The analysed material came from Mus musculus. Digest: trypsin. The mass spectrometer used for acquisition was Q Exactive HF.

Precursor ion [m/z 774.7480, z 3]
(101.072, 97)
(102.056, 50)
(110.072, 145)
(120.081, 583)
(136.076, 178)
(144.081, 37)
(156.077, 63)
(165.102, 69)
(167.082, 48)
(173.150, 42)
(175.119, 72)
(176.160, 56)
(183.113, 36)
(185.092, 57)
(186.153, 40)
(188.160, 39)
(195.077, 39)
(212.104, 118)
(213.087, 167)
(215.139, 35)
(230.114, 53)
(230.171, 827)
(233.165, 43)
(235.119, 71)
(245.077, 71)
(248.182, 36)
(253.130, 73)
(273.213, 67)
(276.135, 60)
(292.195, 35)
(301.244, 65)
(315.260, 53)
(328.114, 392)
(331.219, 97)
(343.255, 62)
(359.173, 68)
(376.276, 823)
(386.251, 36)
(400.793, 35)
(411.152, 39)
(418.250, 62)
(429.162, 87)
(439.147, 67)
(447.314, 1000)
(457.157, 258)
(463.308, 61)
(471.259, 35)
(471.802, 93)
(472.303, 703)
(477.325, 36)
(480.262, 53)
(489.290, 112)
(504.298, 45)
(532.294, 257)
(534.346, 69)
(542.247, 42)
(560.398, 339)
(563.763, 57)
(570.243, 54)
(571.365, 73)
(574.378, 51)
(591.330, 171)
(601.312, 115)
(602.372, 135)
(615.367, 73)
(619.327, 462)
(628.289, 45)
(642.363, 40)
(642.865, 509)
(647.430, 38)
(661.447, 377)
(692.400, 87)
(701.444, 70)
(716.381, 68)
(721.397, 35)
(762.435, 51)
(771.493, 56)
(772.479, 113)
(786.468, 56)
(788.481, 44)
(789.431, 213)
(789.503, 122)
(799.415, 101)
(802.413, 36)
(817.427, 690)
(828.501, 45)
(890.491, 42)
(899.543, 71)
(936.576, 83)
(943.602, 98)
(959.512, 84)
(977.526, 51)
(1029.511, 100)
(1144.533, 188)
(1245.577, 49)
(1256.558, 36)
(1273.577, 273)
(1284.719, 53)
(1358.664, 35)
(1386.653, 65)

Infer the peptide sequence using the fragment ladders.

The neutral mass is 2321.222 Da for the 3+ precursor at m/z 774.7480.

y-ion series, C-terminus onward, starting at 19.018 (water plus a proton):
y1 376.276: +357.258 = K(+229.16)
y2 447.314: +71.038 = A
y3 560.398: +113.084 = L/I
y4 661.447: +101.049 = T
y5 789.503: +128.056 = Q
y6 936.576: +147.073 = F
MH+ exceeds the last y ion by 1385.65, corresponding to an open gap

Reading the b ions from the N-terminus, with a proton (1.007) as the start:
b1 331.219: +330.212 = T with the terminal +229.16
b2 418.250: +87.031 = S
b3 532.294: +114.044 = N
b4 619.327: +87.033 = S
b5 716.381: +97.054 = P
b6 817.427: +101.046 = T
b8 1029.511: +212.084 = maybe D + P; order not shown
b9 1144.533: +115.022 = D
b10 1273.577: +129.044 = E
b11 1386.653: +113.076 = L/I

Partial sequence: [TMT6plex]-TSNSPT[gap 212.084]DELFQTLAK[TMT6plex]. I and L are not distinguished.

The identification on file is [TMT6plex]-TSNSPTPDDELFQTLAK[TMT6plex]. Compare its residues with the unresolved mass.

212.084 Da is PD, whose residues add up to 212.080.
Its calculated mass is 2321.216 Da, and the precursor gives 2321.222.

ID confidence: 0.99
Assigned peaks:
| m/z | ion |
|---|---|
| 376.276 | y1+ |
| 447.314 | y2+ |
| 560.398 | y3+ |
| 661.447 | y4+ |
| 789.503 | y5+ |
| 936.576 | y6+ |
| 331.219 | b1+ |
| 418.250 | b2+ |
| 532.294 | b3+ |
| 619.327 | b4+ |
| 716.381 | b5+ |
| 817.427 | b6+ |
| 1029.511 | b8+ |
| 1144.533 | b9+ |
| 1273.577 | b10+ |
| 1386.653 | b11+ |
| 771.493 | y5-H2O+ |
| 772.479 | y5-NH3+ |
| 386.251 | y5-H2O++ |
| 601.312 | b4-H2O+ |
| 799.415 | b6-H2O+ |
| 1256.558 | b10-NH3+ |
| 504.298 | a3+ |
| 591.330 | a4+ |
| 789.431 | a6+ |
| 1245.577 | a10+ |
| 1358.664 | a11+ |
| 167.082 | internal-SP-H2O |
| 185.092 | internal-SP |
| 212.104 | internal-QT-H2O |
| 213.087 | internal-PD |
| 215.139 | internal-TL |
| 230.114 | internal-QT |
| 245.077 | internal-DE |
| 276.135 | internal-FQ |
| 328.114 | internal-PDD |
| 429.162 | internal-TPDD |
| 457.157 | internal-PDDE |
| 570.243 | internal-PDDEL |
| 101.072 | imm Q |
| 102.056 | imm E |
| 120.081 | imm F |
| 230.171 | intact tag |